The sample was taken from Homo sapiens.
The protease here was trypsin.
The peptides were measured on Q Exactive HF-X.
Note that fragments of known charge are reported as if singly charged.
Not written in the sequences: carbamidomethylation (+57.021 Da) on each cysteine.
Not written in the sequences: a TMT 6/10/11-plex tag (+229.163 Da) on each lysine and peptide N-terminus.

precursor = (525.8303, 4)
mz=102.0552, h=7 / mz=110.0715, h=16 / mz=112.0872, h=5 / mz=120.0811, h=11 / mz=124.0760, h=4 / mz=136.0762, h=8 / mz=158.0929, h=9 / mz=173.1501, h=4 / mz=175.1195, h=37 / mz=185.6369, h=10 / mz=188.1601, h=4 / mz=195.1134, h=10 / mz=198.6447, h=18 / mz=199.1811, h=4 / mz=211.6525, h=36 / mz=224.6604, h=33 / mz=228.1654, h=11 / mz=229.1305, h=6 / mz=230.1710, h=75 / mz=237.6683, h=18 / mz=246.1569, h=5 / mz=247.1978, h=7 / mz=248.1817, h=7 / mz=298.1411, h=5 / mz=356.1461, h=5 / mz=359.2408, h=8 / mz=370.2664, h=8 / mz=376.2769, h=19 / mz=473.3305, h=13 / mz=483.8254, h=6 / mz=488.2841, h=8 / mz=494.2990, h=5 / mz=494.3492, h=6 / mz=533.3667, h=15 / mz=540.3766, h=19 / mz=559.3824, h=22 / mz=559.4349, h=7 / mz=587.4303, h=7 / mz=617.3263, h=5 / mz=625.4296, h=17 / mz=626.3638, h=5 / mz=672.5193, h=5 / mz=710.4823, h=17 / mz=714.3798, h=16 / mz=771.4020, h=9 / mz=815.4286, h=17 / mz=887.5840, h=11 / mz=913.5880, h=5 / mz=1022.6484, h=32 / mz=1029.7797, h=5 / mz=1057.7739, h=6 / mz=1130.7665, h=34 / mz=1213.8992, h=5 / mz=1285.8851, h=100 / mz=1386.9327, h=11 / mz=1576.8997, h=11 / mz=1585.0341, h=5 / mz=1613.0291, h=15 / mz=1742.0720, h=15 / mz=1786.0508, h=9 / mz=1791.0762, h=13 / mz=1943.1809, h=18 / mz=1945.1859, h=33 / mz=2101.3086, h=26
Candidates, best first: {"KIKLDTPEEIAR": "very strong, 99%"}
Modified residues: only the fixed ones | Elemental formula: C86[13C]12H169N20[15N]3O26 | Calculated mass: 2099.2923 Da | Precursor error: -0.1 ppm | Intensity explained: 40% | Bond coverage: 9 of 11 | From protein: FMR1-interacting protein NUFIP1 (NUFIP1, Q9UHK0) | Position in protein: 227-238 | Taxon: Homo sapiens | Measured neutral mass: 2099.292 Da
Interpreted peaks: 102.06 (imm. E); 112.09 (imm. R-NH3); 158.09 (y1-NH3); 175.12 (y1); 229.13 (y2-NH3); 230.17 (cleaved tag); 246.16 (y2); 356.15 (int(PEE)); 359.24 (y3); 488.28 (y4); 559.43 (a1); 587.43 (b1); 617.33 (y5); 672.52 (a2); 714.38 (y6); 815.43 (y7); 1029.78 (a3); 1057.77 (b3); 1285.89 (b5); 1386.93 (b6); 1585.03 (a8); 1613.03 (b8); 1742.07 (b9)